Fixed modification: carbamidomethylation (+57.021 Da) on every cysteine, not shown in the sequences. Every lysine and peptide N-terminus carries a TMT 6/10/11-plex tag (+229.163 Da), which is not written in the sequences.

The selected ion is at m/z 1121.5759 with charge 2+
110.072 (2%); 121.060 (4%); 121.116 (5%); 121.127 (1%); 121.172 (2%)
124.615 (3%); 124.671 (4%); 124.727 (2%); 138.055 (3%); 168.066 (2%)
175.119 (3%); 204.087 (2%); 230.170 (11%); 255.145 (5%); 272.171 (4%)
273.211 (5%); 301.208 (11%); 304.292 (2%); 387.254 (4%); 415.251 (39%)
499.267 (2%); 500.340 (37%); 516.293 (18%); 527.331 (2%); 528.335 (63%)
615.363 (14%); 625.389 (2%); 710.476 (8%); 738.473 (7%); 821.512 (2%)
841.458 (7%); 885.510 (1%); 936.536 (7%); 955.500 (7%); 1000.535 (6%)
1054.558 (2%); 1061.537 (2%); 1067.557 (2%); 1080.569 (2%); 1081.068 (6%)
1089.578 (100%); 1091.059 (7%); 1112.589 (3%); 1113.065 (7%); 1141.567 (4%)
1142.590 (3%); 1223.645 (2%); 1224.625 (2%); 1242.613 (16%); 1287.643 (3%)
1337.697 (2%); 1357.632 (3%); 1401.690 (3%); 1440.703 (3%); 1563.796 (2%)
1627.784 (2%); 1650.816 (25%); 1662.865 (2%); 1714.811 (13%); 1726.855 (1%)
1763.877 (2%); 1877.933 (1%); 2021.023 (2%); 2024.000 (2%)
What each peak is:
175.119,y1
230.170,intact tag
255.145,y2-17
272.171,y2
273.211,a1
301.208,b1
387.254,a2
415.251,b2
499.267,y4-17
500.340,a3
516.293,y4
528.335,b3
615.363,y5
625.389,b4
710.476,a5
738.473,b5
821.512,b6-64
841.458,y7
885.510,b6
936.536,b7-64
955.500,y8
1000.535,b7
1089.578,prec-64^2
1113.065,prec-17^2
1141.567,y10
1223.645,b10-64
1242.613,y11
1287.643,b10
1337.697,b11-64
1357.632,y12
1401.690,b11
1563.796,b13-64
1627.784,b13
1650.816,y15-64
1662.865,b14-64
1714.811,y15
1726.855,b14
1877.933,y17-64
Top candidate: ANIPIM(+15.99)DTGENPEVPFPR, probability 0.99
Molecular formula: C96[13C]4H157N24[15N]O31S; Error: +3.1 ppm; Backbone bonds with an ion: 14 of 17; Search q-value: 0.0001; Protein's organism: Rattus norvegicus; Observed mass: 2241.137 Da

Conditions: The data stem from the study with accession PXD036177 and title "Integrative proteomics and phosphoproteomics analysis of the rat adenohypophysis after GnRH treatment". Species of origin: Rattus norvegicus. Conditions of this sample: material: adenohypophysis; multiplexed conditions: negative control and GnRH (gonadorelin) treated. The peptides result from digestion with trypsin. Spectra were recorded on Q Exactive HF using HCD fragmentation.